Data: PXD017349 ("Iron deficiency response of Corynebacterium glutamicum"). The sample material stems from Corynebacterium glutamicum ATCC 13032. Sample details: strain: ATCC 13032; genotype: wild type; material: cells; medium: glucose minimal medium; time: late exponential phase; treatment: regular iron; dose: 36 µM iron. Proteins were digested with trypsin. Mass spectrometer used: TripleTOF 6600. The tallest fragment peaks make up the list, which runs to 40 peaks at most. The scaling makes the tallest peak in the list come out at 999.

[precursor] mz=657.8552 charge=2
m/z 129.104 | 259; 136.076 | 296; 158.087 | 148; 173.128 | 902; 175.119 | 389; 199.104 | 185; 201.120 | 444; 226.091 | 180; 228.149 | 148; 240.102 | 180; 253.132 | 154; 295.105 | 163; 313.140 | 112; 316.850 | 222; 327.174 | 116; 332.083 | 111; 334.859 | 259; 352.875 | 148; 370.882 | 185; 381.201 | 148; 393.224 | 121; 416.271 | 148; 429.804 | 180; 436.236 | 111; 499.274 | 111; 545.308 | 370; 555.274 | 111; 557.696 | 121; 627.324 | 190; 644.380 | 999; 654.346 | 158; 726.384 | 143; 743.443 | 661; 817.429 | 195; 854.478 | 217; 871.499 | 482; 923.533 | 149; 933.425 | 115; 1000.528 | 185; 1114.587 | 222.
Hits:
1. SLNEQVVEQLR (99%)
Modifications: none
Chemical formula: C55H95N17O20
Calculated mass: 1313.6939 Da
Precursor mass error: +1.5 ppm
Intensity explained: 50%
Bond coverage: 7 of 10
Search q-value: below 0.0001
Neutral mass: 1313.696 Da
Order not shown by the fragments: S1-L2, E8-L10
Annotation: 175.119 -> y1, 545.308 -> y4, 644.380 -> y5, 743.443 -> y6, 871.499 -> y7, 1000.528 -> y8, 1114.587 -> y9, 201.120 -> b2, 854.478 -> y7-NH3, 173.128 -> a2